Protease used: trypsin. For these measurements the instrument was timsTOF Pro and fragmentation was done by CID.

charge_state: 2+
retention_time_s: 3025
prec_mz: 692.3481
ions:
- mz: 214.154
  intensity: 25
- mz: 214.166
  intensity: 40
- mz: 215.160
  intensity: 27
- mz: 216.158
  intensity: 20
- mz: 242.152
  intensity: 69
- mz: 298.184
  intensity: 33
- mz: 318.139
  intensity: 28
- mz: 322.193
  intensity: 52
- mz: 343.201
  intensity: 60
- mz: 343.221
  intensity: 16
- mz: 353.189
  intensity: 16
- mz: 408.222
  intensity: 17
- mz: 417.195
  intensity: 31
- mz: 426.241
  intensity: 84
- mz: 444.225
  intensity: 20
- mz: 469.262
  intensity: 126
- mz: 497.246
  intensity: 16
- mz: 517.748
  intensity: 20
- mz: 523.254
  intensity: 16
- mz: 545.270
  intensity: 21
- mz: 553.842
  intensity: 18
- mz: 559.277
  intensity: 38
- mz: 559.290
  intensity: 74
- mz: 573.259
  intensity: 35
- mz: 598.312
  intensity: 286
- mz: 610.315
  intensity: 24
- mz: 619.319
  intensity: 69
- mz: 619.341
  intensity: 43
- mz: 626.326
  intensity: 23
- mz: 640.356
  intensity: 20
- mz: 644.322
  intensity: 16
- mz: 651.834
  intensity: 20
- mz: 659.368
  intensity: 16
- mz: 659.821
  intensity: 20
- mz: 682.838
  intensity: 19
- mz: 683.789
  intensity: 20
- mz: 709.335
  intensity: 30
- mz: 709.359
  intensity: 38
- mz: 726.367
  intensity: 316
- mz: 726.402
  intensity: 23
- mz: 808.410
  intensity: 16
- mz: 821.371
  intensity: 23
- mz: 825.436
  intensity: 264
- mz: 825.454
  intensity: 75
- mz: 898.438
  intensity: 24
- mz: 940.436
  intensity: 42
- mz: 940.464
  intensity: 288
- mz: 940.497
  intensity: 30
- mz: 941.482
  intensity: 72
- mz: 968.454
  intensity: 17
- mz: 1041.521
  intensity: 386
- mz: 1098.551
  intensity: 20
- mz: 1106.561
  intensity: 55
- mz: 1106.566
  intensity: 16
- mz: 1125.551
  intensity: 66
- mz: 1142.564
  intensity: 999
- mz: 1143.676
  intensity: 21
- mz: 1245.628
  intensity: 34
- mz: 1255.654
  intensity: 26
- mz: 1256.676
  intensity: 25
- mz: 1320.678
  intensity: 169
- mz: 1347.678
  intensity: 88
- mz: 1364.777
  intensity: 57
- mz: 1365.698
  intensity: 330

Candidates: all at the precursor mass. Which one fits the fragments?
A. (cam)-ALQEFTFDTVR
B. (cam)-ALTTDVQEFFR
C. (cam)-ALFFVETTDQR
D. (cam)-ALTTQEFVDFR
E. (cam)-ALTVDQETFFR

(cam)-ALTTDVQEFFR, choice B.

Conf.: 85%
Identified fragments: 214.154 -> a2; 242.152 -> b2; 322.193 -> y2; 343.201 -> b3; 426.241 -> b4-H2O; 469.262 -> y3; 559.277 -> b5; 598.312 -> y4; 619.319 -> y10-H2O++; 709.335 -> y5-NH3; 726.367 -> y5; 808.410 -> y6-NH3; 825.436 -> y6; 898.438 -> b8-NH3; 940.464 -> y7; 1041.521 -> y8; 1125.551 -> y9-NH3; 1142.564 -> y9; 1255.654 -> y10